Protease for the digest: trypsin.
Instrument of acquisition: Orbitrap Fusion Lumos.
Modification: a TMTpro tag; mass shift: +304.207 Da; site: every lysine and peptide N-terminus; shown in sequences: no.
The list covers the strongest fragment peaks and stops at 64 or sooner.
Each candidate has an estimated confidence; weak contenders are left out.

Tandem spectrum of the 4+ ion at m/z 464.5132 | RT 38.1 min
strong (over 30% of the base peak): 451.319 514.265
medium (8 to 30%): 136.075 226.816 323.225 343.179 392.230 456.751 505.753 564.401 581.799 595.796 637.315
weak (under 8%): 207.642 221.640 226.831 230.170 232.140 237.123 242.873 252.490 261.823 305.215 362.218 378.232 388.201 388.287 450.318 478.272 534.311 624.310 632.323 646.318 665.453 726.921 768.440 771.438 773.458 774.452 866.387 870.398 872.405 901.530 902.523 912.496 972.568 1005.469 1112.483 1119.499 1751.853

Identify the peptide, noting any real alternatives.
1. RANHEDYTIK - confident, 99%

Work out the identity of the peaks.
mz,ion
514.265,b6++
451.319,y1
343.179,b6+++
595.796,b7++
564.401,y2
637.315,b8-H2O++
136.075,imm Y
505.753,b6-NH3++
456.751,b5++
392.230,b4++
646.318,b8++
305.215,cleaved tag
665.453,y3
912.496,b5
261.823,b4+++